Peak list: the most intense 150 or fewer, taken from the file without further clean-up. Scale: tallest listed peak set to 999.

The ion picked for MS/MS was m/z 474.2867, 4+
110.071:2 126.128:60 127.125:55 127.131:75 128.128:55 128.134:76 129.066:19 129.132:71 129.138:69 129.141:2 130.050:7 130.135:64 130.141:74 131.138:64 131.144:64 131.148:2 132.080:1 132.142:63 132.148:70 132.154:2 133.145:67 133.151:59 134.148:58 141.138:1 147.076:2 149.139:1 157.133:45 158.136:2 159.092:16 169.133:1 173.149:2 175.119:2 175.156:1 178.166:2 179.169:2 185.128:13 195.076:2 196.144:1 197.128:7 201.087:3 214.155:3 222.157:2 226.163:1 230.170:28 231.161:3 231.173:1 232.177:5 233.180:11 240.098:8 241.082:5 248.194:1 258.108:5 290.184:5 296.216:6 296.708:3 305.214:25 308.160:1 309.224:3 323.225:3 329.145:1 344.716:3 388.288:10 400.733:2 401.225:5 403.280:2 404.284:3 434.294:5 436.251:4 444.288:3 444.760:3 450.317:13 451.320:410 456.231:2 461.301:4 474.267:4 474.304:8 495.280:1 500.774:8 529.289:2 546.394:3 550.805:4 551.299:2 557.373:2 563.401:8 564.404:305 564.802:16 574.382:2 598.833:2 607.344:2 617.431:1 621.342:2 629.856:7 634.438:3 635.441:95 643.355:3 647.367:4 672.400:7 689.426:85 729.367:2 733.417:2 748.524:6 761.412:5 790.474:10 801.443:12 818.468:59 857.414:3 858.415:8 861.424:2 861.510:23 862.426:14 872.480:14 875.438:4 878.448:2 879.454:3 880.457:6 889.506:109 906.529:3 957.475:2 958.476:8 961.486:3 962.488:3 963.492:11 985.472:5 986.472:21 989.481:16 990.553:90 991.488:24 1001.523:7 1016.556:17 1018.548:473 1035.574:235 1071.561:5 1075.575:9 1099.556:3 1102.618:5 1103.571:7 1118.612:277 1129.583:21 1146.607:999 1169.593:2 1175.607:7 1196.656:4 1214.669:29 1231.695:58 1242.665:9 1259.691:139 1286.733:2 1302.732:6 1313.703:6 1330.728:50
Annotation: y1 +K[+304.2071] = 451.320; y1^2+ = 226.163; y2 +L = 564.404; y3 +A = 635.441; y4 +I = 748.524; b1^2+ +[+304.2071]-R = 231.161; b3 +LD = 689.426; b4 +E = 818.468; b5 +A = 889.506; b6 +E = 1018.548; b7 +Q = 1146.607; b8 +I = 1259.691; b9 +A = 1330.728; y1-NH3 = 434.294; y2-H2O = 546.394; y3-H2O = 617.431; y9-H2O = 1302.732; b2-NH3 = 557.373; b3-NH3 = 672.400; b4-NH3 = 801.443; b4-H2O^2+ = 400.733; b4-NH3^2+ = 401.225; b5-NH3 = 872.480; b5-H2O^2+ = 436.251; b6-NH3 = 1001.523; b6-H2O^2+ = 500.774; b7-NH3 = 1129.583; b7-H2O^2+ = 564.802; b8-NH3 = 1242.665; b8-H2O^2+ = 621.342; b9-NH3 = 1313.703; a4 = 790.474; a5 = 861.510; a6 = 990.553; a7 = 1118.612; a8 = 1231.695; int IA-CO = 157.133; int IA = 185.128; int EA = 201.087; int EQ-H2O = 240.098; int EQ = 258.108; int AEQ = 329.145; cleaved tag = 305.214; reporter = 126.128; reporter = 127.125; reporter = 127.131; reporter = 128.128; reporter = 128.134; reporter = 129.132; reporter = 129.138; reporter = 129.141; reporter = 130.135; reporter = 130.141; reporter = 131.138; reporter = 131.144; reporter = 131.148; reporter = 132.142; reporter = 132.148; reporter = 132.154; reporter = 133.145; reporter = 133.151; reporter = 134.148; int IA-CO iso1 = 158.136
Likeliest peptide: [+304.2071]-RLDEAEQIALK[+304.2071] (0.50) / [+304.2071]-RLDEAEQLALK[+304.2071] (0.50)
Precursor neutral mass: 1893.118 Da

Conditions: Organism: Python bivittatus. Recorded for this sample: material: heart ventricle tissue; mixed: pooled feeding timepoints (TMT multiplex). Proteolysis was carried out with trypsin. The instrument in this experiment was Q Exactive HF-X. The peak lists were processed by MaxQuant, which moves fragments of known charge to their 1+ m/z.